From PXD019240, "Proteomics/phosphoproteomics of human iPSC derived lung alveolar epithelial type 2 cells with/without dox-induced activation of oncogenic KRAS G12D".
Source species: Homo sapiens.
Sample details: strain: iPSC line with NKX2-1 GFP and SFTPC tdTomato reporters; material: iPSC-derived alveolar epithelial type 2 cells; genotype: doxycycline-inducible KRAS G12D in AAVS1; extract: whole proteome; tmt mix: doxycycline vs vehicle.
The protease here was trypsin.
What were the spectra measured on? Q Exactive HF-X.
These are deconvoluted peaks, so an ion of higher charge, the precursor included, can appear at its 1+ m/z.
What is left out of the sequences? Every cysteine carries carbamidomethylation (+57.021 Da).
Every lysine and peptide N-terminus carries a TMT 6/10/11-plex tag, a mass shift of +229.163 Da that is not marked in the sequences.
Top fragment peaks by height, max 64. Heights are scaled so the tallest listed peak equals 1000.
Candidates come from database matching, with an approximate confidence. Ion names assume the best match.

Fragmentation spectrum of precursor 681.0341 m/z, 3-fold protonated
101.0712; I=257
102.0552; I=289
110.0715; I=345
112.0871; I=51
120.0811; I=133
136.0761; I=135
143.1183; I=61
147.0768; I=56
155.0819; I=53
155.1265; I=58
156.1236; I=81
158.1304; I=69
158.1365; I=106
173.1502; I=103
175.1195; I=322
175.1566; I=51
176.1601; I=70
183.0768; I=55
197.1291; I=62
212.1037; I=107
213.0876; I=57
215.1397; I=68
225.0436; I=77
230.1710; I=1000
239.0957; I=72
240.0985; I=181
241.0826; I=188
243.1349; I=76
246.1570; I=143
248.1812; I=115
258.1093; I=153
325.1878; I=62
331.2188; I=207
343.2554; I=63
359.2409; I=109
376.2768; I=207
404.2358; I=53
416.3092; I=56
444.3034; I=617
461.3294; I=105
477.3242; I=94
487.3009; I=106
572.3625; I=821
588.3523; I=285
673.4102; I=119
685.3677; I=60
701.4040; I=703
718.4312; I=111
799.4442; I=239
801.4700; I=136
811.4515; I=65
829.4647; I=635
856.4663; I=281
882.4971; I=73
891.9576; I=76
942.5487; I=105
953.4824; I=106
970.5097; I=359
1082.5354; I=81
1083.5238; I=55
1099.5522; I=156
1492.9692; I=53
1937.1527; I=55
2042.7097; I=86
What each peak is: y1 +R 175.1195 | y2 +A 246.1570 | y3 +L 359.2409 | y4 +Q 487.3009 | y5 +T 588.3523 | y7 +PN 799.4442 | y8 +G 856.4663 | y9 +N 970.5097 | y10 +E 1099.5522 | b1 +T 331.2188 | b2 +L 444.3034 | b3 +Q 572.3625 | b4 +E 701.4040 | b5 +Q 829.4647 | b6 +L 942.5487 | y6-NH3 685.3677 | y9-NH3 953.4824 | y10-NH3 1082.5354 | b5-H2O 811.4515 | a2 416.3092 | a4 673.4102 | a5 801.4700 | internal-GP 155.0819 | internal-PN 212.1037 | internal-LE-CO 215.1397 | internal-QE-H2O 240.0985 | internal-LE 243.1349 | internal-QE 258.1093 | imm Q 101.0712 | imm E 102.0552 | imm R-NH3 112.0871 | intact tag 230.1710
Leading candidate: TLQEQLENGPNTQLAR, probability 99%
Modified residues: only the fixed ones; Calculated mass: 2040.0803 Da; Share of listed intensity explained: 73%; Cleavages seen: 14 of 15; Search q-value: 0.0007; Taxon: Homo sapiens